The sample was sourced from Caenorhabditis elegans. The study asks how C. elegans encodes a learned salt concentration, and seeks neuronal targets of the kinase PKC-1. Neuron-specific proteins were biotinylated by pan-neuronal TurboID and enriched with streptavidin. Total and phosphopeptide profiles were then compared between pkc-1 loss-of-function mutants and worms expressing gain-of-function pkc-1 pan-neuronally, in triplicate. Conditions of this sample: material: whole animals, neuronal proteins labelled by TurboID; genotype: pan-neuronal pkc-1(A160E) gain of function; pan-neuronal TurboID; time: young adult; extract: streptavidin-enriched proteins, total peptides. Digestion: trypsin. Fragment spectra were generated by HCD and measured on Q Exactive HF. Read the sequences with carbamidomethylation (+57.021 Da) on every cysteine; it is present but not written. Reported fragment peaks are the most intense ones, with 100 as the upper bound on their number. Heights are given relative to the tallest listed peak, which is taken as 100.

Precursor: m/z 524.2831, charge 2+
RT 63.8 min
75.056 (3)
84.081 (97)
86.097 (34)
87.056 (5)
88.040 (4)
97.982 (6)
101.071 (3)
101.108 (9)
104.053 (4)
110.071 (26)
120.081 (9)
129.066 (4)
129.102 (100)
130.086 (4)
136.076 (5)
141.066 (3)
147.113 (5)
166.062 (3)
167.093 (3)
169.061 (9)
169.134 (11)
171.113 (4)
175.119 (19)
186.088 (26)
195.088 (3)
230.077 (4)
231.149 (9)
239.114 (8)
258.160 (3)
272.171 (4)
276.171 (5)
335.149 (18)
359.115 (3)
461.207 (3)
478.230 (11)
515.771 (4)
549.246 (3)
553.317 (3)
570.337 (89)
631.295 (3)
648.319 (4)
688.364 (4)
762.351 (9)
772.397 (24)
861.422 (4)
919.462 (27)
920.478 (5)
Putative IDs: {"KFSDPVAQR": 0.99}
Modified residues: none | Chemical formula: C46H74N14O14 | Error: +0.7 ppm | Intensity explained: 47% | Cleavages seen: 4 of 8 | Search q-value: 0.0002 | Protein's organism: Caenorhabditis elegans | Precursor neutral mass: 1046.552 Da
Fragment assignments:
- imm(K-NH3), 84.081
- imm(D), 88.040
- imm(Q), 101.071
- a1, 101.108
- imm(F), 120.081
- y1, 175.119
- b2-H2O, 258.160
- b2, 276.171
- b4-NH3, 461.207
- b4, 478.230
- prec-NH3(2+), 515.771
- y5, 570.337
- y7, 772.397
- y8, 919.462